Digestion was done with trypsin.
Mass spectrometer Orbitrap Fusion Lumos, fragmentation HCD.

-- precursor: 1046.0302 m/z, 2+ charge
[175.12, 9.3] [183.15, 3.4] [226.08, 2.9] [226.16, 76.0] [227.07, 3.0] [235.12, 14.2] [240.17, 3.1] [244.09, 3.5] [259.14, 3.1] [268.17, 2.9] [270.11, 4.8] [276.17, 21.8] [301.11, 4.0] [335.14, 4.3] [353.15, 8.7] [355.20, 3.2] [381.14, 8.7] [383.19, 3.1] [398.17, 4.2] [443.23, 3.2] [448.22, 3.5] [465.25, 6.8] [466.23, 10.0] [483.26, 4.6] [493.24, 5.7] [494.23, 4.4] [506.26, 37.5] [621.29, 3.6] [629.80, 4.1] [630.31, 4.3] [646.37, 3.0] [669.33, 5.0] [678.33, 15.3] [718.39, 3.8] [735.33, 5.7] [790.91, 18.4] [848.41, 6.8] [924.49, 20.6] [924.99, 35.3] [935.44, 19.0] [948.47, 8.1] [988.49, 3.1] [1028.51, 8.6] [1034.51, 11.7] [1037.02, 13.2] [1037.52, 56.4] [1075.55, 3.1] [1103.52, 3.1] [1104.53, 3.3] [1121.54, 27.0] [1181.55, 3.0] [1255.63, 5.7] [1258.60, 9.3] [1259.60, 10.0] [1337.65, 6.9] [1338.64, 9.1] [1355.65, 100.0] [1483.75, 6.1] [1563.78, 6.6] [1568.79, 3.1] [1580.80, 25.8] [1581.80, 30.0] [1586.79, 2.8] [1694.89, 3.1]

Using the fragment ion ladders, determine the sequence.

A neutral mass of 2090.046 Da follows from the precursor at m/z 1046.0302 with charge 2+.

y series | from C-terminus | start H2O + H+ (19.018):
y1 175.12: +156.10 = R
y2 276.17: +101.05 = T
y4 506.26: +230.09 = tentatively E + T, or M + V, order unknown
y5 621.29: +115.03 = D
y6 735.33: +114.04 = N
y7 848.41: +113.08 = L/I
y8 935.44: +87.03 = S
y9 1034.51: +99.07 = V
y10 1121.54: +87.03 = S
y11 1258.60: +137.06 = H
y12 1355.65: +97.05 = P
y13 1483.75: +128.10 = K
y14 1580.80: +97.05 = P
From the last y ion up to MH+: 510.25 = an unresolved gap

b series, N-terminal end first, starting from the mass of a proton (1.007):
b2 244.09: +243.08 = tentatively D + Q, or E + N, or G + W, order unknown
b3 301.11: +57.02 = G
b4 398.17: +97.06 = P

From b 398.17, y 1580.80 and the neutral mass: 113.09 = L/I

Putting the steps together: <gap 243.08>GPLPKPHSVSLND<gap 230.09>TR. This is not a full sequence. Any L could be I.

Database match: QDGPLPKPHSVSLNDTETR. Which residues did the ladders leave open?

243.08: QD, 243.086 by calculation
230.09: TE, 230.090 by calculation
The peptide's calculated mass is 2090.039 Da.

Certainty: 0.99
Assigned peaks:
175.12  y1
226.08  b2-H2O
226.16  internal PK
227.07  b2-NH3
235.12  internal PH
244.09  b2
259.14  y2-NH3
268.17  internal GPL
270.11  internal DGP
276.17  y2
301.11  b3
381.14  b4-NH3
383.19  internal DGPL
398.17  b4
493.24  b5-H2O
506.26  y4
621.29  y5
629.80  y11^2
630.31  y11^2 M+1
669.33  y12-H2O^2
678.33  y12^2
718.39  b7-H2O
735.33  y6
790.91  y14^2
848.41  y7
924.49  y17^2
924.99  y17^2 M+1
935.44  y8
1034.51  y9
1037.02  prec-H2O^2
1037.52  prec-NH3^2
1121.54  y10
1258.60  y11
1259.60  y11 M+1
1337.65  y12-H2O
1338.64  y12-NH3
1355.65  y12
1483.75  y13
1563.78  y14-NH3
1580.80  y14
1581.80  y14 M+1